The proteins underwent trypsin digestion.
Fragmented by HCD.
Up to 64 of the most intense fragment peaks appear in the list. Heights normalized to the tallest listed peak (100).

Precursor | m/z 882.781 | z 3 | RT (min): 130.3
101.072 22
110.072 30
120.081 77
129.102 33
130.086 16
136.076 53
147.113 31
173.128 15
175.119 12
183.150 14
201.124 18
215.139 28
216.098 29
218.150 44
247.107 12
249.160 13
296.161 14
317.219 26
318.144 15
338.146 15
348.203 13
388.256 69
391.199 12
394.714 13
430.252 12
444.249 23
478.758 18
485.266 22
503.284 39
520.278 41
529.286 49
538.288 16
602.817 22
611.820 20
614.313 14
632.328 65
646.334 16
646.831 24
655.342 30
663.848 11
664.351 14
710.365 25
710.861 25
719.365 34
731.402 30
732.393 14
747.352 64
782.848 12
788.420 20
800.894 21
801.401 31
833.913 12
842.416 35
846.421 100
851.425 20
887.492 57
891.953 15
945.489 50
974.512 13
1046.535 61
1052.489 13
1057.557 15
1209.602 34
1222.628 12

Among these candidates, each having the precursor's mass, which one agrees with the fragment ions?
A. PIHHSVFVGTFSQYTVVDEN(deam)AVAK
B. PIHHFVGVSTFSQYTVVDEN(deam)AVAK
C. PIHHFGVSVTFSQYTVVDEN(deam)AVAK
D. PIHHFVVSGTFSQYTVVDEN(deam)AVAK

Result: B, PIHHFVGVSTFSQYTVVDEN(deam)AVAK. Looking at matched b and y ions, we get 21 for A, 26 for B, 23 for C and 22 for D.

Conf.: near certain
Marked peaks: 846.421 y8; 120.081 immonium F; 388.256 y4; 632.328 b5; 747.352 y7; 1046.535 y10; 887.492 b8; 136.076 immonium Y; 945.489 y9; 529.286 b10-H2O(2+); 218.150 y2; 503.284 y5; 842.416 b15-H2O(2+); 1209.602 y11; 719.365 b13(2+); 129.102 y1-H2O; 147.113 y1; 801.401 b14(2+) isotope; 110.072 immonium H; 731.402 b6; 655.342 b12(2+); 216.098 int SQ; 317.219 y3; 710.365 b13-H2O(2+); 710.861 b13-NH3(2+); 646.831 b12-H2O(2+) isotope; 444.249 b8(2+); 602.817 b11-H2O(2+); 485.266 b4; 101.072 immonium Q; 800.894 b14(2+); 851.425 b15(2+); 788.420 b7; 611.820 b11(2+); 478.758 b9-H2O(2+); 201.124 y2-NH3; 538.288 b10(2+); 130.086 y1-NH3; 646.334 b12-H2O(2+); 891.953 b16-H2O(2+); 1057.557 b10-H2O; 614.313 b5-H2O; 183.150 a2; 394.714 b7(2+); 348.203 b3; 974.512 b9; 1222.628 b11